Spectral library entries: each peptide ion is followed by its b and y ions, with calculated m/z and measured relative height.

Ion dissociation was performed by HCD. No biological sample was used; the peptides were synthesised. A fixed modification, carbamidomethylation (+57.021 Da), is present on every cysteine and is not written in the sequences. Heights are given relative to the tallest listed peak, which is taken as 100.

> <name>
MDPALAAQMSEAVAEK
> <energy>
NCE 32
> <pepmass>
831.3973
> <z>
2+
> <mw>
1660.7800
Peak m/z,I(rel),label
147.113,17,y1
247.075,19,b2
276.155,11,y2
344.127,18,b3
347.193,41,y3
415.165,36,b4
446.261,20,y4
517.298,21,y5
528.249,35,b5
599.286,28,b6
646.341,9,y6
670.323,14,b7
708.364,43,y14++
733.373,40,y7
798.381,7,b8
864.413,39,y8
929.422,3,b9
992.472,42,y9
1016.454,3,b10
1063.509,85,y10
1134.546,100,y11
1247.630,35,y12
1318.667,11,y13
1415.720,8,y14
$$$$

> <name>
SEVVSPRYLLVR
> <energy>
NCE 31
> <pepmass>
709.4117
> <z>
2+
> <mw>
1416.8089
Peak m/z,I(rel),label
175.119,71,y1
217.082,54,b2
274.187,4,y2
316.150,48,b3
387.271,3,y3
415.219,9,b4
458.790,9,y7++
500.355,2,y4
551.840,7,y9++
572.822,2,b10++
601.374,100,y10++
663.419,5,y5
665.896,2,y11++
755.405,2,b7
916.573,2,y7
1003.605,4,y8
1031.552,6,b9
1144.636,14,b10
1243.704,29,b11
$$$$

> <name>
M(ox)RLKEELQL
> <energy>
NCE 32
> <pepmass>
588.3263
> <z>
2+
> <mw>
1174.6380
Peak m/z,I(rel),label
132.102,22,y1
260.160,40,y2
304.144,13,b2
337.686,5,b5++
402.208,29,b6++
417.228,29,b3
458.750,68,b7++
522.779,48,b8++
545.323,23,b4
674.365,30,b5
803.408,92,b6
916.492,100,b7
$$$$

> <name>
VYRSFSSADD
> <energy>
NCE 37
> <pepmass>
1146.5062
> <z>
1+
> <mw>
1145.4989
Peak m/z,I(rel),label
249.072,25,y2
263.139,59,b2
419.240,70,b3
506.272,17,b4
653.341,10,b5
884.374,12,y8
898.442,15,b8
1013.469,100,b9
$$$$

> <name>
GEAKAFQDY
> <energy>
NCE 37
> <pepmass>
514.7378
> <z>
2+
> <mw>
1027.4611
Peak m/z,I(rel),label
182.081,100,y1
187.071,54,b2
258.108,11,b3
297.108,31,y2
386.203,8,b4
425.167,3,y3
457.241,29,b5
486.227,3,y8++
604.309,12,b6
732.367,2,b7
771.367,2,y6
842.404,5,y7
847.394,4,b8
$$$$

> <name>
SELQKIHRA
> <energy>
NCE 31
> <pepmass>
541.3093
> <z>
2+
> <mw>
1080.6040
Peak m/z,I(rel),label
217.082,89,b2
246.156,31,y2
330.166,27,b3
383.215,69,y3
433.272,65,y7++
496.299,85,y4
624.394,100,y5
699.404,18,b6
752.453,66,y6
865.537,39,y7
$$$$

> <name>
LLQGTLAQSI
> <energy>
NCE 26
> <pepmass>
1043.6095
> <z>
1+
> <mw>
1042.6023
Peak m/z,I(rel),label
132.102,1,y1
219.134,1,y2
227.175,6,b2
347.193,16,y3
355.234,19,b3
412.255,7,b4
418.230,8,y4
513.303,53,b5
531.314,19,y5
626.387,78,b6
632.361,10,y6
689.383,27,y7
697.424,100,b7
817.441,46,y8
825.483,87,b8
912.515,54,b9
930.525,6,y9
$$$$

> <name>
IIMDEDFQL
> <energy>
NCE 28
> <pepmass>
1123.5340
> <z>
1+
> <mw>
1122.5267
Peak m/z,I(rel),label
227.175,77,b2
260.160,29,y2
358.216,15,b3
407.229,20,y3
473.243,36,b4
602.285,24,b5
717.312,100,b6
864.381,50,b7
897.366,12,y7
992.439,26,b8
$$$$

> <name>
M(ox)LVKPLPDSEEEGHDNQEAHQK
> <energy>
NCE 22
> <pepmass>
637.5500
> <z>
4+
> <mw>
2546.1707
Peak m/z,I(rel),label
261.127,12,b2
455.757,12,b8++
546.564,12,y14+++
582.263,12,y10++
617.258,100,y16+++
628.316,12,b11++
646.784,25,y11++
698.427,38,b6
711.306,25,y12++
730.002,12,y19+++
763.024,50,y20+++
775.827,12,y13++
819.343,25,y14++
876.856,25,y15++
925.383,25,y16++
$$$$

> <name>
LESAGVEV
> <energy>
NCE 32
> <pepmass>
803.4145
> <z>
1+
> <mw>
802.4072
Peak m/z,I(rel),label
243.134,100,b2
247.129,39,y2
330.166,61,b3
346.197,10,y3
401.203,8,b4
403.219,6,y4
458.225,53,b5
474.256,11,y5
557.293,43,b6
561.288,10,y6
686.336,16,b7
$$$$

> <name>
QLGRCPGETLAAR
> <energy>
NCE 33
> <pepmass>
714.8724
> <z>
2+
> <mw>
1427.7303
Peak m/z,I(rel),label
175.119,88,y1
242.150,6,b2
246.156,8,y2
317.193,4,y3
407.725,5,y8++
455.272,17,b4
487.740,7,y9++
500.237,21,b9++
531.325,37,y5
556.779,8,b10++
565.790,5,y10++
592.298,7,b11++
594.301,6,y11++
615.303,20,b5
650.843,6,y12++
717.389,7,y7
814.442,100,y8
898.420,28,b8
974.472,52,y9
999.468,15,b9
1112.552,8,b10
1183.589,14,b11
1254.626,26,b12
$$$$

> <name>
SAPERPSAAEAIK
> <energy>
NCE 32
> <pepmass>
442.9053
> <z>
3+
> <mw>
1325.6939
Peak m/z,I(rel),label
147.113,36,y1
159.076,29,b2
260.197,10,y2
319.666,3,b6++
331.234,8,y3
393.721,1,y8++
460.277,4,y4
471.772,10,y9++
531.314,4,y5
536.293,31,y10++
541.273,2,b5
584.820,100,y11++
602.351,1,y6
620.338,2,y12++
638.326,4,b6
786.436,4,y8
$$$$

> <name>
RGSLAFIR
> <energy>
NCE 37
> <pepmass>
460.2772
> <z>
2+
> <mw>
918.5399
Peak m/z,I(rel),label
175.119,100,y1
243.145,1,b5++
288.203,6,y2
301.162,3,b3
414.246,11,b4
435.271,6,y3
485.283,61,b5
506.309,15,y4
619.393,8,y5
632.352,67,b6
706.425,14,y6
745.436,11,b7
763.446,40,y7
$$$$